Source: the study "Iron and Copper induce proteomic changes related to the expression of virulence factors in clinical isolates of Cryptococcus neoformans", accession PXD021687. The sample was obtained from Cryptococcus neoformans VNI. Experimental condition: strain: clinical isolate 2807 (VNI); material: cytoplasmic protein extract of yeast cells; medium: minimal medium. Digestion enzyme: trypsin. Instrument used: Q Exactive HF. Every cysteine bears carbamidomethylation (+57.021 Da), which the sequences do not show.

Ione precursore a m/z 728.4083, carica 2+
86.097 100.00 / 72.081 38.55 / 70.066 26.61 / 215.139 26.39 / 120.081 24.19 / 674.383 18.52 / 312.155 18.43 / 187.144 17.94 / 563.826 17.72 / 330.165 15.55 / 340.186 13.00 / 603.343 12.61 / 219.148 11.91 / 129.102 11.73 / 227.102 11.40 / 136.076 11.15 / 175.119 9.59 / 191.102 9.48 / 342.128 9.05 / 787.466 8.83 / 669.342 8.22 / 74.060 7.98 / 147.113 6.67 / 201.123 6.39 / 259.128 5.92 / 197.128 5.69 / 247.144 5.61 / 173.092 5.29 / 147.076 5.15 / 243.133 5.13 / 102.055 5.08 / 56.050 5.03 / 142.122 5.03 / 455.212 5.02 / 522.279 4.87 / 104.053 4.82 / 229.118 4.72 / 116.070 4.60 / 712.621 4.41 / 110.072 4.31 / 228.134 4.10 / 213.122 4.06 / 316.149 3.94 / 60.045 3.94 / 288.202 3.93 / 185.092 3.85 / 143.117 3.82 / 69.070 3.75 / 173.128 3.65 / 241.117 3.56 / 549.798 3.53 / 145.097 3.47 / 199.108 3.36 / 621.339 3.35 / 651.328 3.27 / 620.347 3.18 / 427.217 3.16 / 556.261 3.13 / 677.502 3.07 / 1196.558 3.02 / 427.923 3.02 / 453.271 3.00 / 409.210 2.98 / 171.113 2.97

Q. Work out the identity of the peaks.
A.
- y1 +R, 175.119
- y2 +I, 288.202
- y5 +SEV, 603.343
- y6 +A, 674.383
- y7 +L, 787.466
- y10++ +PEL, 563.826
- y11++ +D, 621.339
- b2 +IT, 215.139
- b3 +D, 330.165
- b4 +P, 427.217
- b5 +E, 556.261
- b6 +L, 669.342
- b2-H2O, 197.128
- b3-H2O, 312.155
- b4-H2O, 409.210
- b6-H2O, 651.328
- a2, 187.144
- int(PE-CO), 199.108
- int(EV-CO), 201.123
- int(PE), 227.102
- int(EV), 229.118
- int(EL), 243.133
- int(SEV), 316.149
- int(PEL), 340.186
- int(DPE), 342.128
- int(PELL), 453.271
- int(DPEL), 455.212
- imm S, 60.045
- imm P, 70.066
- imm V, 72.081
- imm T, 74.060
- imm L/I, 86.097
- imm E, 102.055

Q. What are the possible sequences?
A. ITDPELLASEVIR
ID confidence: near certain
Not ruled out: -

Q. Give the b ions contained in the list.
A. b2, b3, b4, b5 and b6.

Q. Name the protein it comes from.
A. Probable phosphatase HAD1 (HAD1, J9VX38), residues 110 to 122.